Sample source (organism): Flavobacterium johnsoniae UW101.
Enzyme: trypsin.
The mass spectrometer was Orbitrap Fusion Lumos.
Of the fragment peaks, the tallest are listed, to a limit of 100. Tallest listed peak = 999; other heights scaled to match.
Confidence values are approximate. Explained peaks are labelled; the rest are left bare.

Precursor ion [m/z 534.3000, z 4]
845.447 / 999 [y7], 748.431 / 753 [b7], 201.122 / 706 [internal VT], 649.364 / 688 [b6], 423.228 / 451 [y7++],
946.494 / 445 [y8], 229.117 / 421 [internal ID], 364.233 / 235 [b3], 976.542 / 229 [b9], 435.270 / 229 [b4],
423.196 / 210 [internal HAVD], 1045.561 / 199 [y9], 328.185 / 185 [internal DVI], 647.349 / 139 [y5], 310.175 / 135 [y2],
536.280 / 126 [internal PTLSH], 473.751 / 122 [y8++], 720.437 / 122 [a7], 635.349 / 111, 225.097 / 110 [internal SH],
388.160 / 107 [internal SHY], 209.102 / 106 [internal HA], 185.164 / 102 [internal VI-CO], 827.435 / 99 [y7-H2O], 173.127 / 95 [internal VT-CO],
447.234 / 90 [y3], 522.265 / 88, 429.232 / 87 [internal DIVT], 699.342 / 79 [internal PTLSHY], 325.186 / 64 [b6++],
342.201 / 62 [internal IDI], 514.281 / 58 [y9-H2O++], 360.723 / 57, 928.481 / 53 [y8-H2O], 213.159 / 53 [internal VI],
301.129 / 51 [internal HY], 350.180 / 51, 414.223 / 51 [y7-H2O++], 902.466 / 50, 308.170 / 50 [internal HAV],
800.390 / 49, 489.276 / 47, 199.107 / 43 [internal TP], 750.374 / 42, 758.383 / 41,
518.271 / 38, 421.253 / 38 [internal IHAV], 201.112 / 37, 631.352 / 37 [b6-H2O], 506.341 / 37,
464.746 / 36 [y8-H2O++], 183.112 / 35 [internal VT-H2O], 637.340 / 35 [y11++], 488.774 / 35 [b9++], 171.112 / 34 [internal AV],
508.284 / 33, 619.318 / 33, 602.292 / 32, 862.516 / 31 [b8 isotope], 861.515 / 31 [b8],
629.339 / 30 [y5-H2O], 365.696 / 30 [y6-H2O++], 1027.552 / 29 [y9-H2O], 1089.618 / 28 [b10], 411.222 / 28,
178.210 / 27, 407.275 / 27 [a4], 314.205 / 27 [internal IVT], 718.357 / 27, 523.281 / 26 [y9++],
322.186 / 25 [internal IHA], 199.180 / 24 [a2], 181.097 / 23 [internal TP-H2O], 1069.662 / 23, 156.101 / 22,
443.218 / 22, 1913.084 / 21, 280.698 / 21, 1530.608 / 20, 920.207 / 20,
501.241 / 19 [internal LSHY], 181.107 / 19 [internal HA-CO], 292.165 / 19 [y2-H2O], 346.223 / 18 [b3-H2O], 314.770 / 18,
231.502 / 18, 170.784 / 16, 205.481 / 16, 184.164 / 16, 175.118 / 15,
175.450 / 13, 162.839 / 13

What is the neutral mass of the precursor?
The m/z less the proton mass (1.00728), all multiplied by 4, is 2133.171 Da.

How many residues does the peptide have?
It has 19 residues.

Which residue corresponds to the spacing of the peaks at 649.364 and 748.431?
They sit 99.067 apart, and that matches valine (V) (residue mass 99.068).

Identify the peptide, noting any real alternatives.
LIHAVDVIDIVTPTLSHYK 99%

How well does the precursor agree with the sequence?
The deviation from the calculated m/z of 534.3031 is -5.8 ppm.

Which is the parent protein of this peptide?
Oxidoreductase domain protein (Fjoh_3447, A5FEA6), residues 57 to 75.